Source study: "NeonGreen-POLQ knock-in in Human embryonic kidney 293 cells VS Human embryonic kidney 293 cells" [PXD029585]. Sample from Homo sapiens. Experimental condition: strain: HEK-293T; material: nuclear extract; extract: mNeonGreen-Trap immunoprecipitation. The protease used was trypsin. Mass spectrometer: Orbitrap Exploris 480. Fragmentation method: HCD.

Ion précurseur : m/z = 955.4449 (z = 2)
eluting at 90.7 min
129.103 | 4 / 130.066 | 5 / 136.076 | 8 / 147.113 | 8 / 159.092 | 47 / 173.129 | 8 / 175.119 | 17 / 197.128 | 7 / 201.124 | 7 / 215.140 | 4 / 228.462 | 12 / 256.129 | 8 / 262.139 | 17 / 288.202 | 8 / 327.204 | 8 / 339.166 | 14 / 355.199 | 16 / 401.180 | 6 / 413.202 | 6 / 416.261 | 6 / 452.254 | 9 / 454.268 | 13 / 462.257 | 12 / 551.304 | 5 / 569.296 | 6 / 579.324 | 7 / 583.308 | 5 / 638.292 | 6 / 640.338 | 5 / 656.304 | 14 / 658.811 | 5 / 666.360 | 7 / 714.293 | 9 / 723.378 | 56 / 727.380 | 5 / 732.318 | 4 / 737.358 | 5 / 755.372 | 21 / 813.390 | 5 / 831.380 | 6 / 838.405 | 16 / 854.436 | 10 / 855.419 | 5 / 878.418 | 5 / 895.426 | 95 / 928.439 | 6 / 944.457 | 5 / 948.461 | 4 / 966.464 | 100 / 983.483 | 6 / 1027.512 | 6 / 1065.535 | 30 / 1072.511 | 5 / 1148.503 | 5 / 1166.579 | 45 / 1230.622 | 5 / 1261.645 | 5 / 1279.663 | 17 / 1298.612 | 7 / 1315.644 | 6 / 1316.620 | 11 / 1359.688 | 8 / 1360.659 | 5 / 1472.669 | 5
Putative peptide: TDITYPAGFMDVISIDK, carrying an aluminium ion in place of three protons (+23.958 Da) at an undetermined site, 40%
Measured neutral mass: 1908.875 Da
Peak annotations:
966.464: b9
262.139: y2
838.405: y15-H2O++
462.257: y4
1316.620: y12
136.076: Y immonium
147.113: y1
1298.612: y12-H2O
413.202: b4-H2O
1148.503: y10
813.390: y7
658.811: y12++
129.103: y1-H2O
948.461: b9-H2O